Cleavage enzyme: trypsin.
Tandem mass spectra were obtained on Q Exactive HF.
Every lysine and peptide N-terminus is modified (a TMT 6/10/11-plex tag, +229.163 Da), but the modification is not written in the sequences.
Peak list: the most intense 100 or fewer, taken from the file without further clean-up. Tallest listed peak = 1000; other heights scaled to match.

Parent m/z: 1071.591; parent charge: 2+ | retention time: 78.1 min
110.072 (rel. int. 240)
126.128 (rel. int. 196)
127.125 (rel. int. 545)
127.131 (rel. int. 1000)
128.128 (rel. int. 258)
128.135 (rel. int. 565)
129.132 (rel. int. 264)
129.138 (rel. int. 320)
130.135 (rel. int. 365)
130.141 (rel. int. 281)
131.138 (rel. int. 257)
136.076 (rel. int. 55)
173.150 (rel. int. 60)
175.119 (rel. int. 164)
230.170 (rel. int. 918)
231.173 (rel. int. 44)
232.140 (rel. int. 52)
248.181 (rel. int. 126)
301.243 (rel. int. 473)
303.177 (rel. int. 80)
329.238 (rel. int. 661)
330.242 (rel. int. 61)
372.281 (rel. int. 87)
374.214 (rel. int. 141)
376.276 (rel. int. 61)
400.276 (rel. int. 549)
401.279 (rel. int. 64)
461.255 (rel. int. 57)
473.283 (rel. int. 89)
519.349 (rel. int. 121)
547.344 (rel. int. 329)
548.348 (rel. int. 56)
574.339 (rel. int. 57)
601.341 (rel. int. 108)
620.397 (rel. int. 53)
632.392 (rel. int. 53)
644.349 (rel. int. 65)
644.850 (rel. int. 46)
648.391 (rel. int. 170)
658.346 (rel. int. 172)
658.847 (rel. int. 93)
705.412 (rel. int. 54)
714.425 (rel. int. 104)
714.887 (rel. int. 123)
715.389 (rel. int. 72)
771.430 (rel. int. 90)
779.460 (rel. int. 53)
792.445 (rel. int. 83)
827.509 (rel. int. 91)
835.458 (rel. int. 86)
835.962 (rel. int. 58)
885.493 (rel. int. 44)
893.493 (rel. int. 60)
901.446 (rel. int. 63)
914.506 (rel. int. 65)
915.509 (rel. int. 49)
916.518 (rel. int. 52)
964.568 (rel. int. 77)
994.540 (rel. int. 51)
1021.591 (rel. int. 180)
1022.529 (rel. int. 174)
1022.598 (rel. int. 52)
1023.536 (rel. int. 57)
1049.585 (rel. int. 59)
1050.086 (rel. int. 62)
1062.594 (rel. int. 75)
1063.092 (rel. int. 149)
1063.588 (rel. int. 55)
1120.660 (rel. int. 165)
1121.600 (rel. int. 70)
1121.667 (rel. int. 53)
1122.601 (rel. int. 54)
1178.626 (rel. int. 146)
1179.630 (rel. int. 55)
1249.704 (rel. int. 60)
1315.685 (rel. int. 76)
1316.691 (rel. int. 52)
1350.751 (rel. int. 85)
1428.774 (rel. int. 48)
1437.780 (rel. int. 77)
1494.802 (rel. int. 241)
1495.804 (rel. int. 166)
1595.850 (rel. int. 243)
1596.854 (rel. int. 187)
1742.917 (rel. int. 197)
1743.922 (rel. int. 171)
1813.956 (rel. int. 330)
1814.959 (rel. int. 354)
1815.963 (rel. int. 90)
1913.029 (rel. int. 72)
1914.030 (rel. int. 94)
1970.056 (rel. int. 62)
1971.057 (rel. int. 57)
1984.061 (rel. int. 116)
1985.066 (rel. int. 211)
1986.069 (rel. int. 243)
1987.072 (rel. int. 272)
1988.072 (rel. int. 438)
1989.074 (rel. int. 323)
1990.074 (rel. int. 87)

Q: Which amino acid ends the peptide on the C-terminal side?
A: The residue is arginine (R).

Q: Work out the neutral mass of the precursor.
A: 2141.167 Da, calculated as (m/z − 1.00728) × 2.

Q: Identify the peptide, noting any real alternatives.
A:
* VAFTGSTEVGHLIQVAAGR 99%

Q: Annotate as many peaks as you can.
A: 175.119: y(1); 232.140: y(2); 303.177: y(3); 374.214: y(4); 473.283: y(5); 601.341: y(6); 714.425: y(7); 827.509: y(8); 964.568: y(9); 1021.591: y(10); 1120.660: y(11); 1249.704: y(12); 1350.751: y(13); 1437.780: y(14); 1494.802: y(15); 1595.850: y(16); 1742.917: y(17); 1813.956: y(18); 329.238: b(1); 400.276: b(2); 547.344: b(3); 648.391: b(4); 705.412: b(5); 792.445: b(6); 893.493: b(7); 1022.529: b(8); 1121.600: b(9); 1178.626: b(10); 1315.685: b(11); 658.346: b(11)^2; 1428.774: b(12); 714.887: b(12)^2; 771.430: b(13)^2; 835.458: b(14)^2; 301.243: a(1); 372.281: a(2); 519.349: a(3); 620.397: a(4); 994.540: a(8); 1062.594: precursor-18^2; 1063.092: precursor-17^2; 110.072: imm H; 230.170: intact tag; 126.128: tag reporter; 127.125: tag reporter; 127.131: tag reporter; 128.128: tag reporter; 128.135: tag reporter; 129.132: tag reporter; 129.138: tag reporter; 130.135: tag reporter; 130.141: tag reporter; 131.138: tag reporter; 231.173: intact tag 13C; 330.242: b(1) 13C; 401.279: b(2) 13C; 548.348: b(3) 13C; 658.847: b(11)^2 13C; 715.389: b(12)^2 13C; 835.962: b(14)^2 13C; 1022.598: y(10) 13C; 1023.536: b(8) 13C; 1063.588: precursor-17^2 13C; 1121.667: y(11) 13C; 1122.601: b(9) 13C; 1179.630: b(10) 13C; 1316.691: b(11) 13C; 1495.804: y(15) 13C; 1596.854: y(16) 13C; 1743.922: y(17) 13C; 1814.959: y(18) 13C; 1815.963: y(18) 13C2

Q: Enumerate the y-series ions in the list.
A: y1, y2, y3, y4, y5, y6, y7, y8, y9, y10, y11, y12, y13, y14, y15, y16, y17 and y18.